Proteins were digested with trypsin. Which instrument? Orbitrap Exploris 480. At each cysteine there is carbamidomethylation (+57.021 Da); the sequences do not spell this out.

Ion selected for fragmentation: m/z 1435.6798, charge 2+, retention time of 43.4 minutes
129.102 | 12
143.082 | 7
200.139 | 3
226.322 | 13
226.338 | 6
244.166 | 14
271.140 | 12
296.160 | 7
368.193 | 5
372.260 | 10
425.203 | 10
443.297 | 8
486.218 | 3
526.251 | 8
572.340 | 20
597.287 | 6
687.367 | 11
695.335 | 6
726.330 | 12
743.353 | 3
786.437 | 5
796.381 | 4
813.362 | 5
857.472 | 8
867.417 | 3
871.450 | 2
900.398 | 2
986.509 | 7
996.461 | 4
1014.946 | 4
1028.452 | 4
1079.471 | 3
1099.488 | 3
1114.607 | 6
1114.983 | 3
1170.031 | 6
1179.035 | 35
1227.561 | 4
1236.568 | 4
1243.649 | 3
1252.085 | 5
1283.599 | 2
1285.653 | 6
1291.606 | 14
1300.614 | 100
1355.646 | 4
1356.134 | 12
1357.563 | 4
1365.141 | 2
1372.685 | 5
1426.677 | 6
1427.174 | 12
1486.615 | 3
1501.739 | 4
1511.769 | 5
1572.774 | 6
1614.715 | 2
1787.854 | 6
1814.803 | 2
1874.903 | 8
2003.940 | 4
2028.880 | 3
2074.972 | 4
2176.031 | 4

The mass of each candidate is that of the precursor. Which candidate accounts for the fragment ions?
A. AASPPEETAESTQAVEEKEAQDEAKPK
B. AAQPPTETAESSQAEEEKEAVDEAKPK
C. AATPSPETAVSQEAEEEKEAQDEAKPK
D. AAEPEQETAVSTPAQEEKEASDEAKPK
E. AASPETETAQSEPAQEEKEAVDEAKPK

B, peptide AAQPPTETAESSQAEEEKEAVDEAKPK. b and y ions matched to peaks: 7 for A, 27 for B, 7 for C, 6 for D and 12 for E.

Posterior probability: 99%
Interpreted peaks:
* 1300.614 = y24^2
* 572.340 = y5
* 1291.606 = y24-H2O^2
* 244.166 = y2
* 1356.134 = y25-NH3^2
* 271.140 = b3
* 129.102 = y1-H2O
* 1427.174 = precursor-NH3^2
* 687.367 = y6
* 425.203 = internal PPTE
* 372.260 = y3
* 1874.903 = y17
* 443.297 = y4
* 857.472 = y8
* 526.251 = internal PPTET
* 143.082 = b2
* 986.509 = y9
* 296.160 = internal PPT
* 597.287 = internal PPTETA
* 695.335 = b7
* 1114.607 = y10
* 1426.677 = precursor-H2O^2
* 1787.854 = y16
* 1572.774 = y14
* 1252.085 = y23^2
* 1372.685 = y12
* 786.437 = y7
* 368.193 = b4
* 2074.972 = y19
* 1501.739 = y13
* 796.381 = b8
* 2176.031 = y20
* 2003.940 = y18
* 996.461 = b10
* 1243.649 = y11
* 200.139 = internal AK
* 867.417 = b9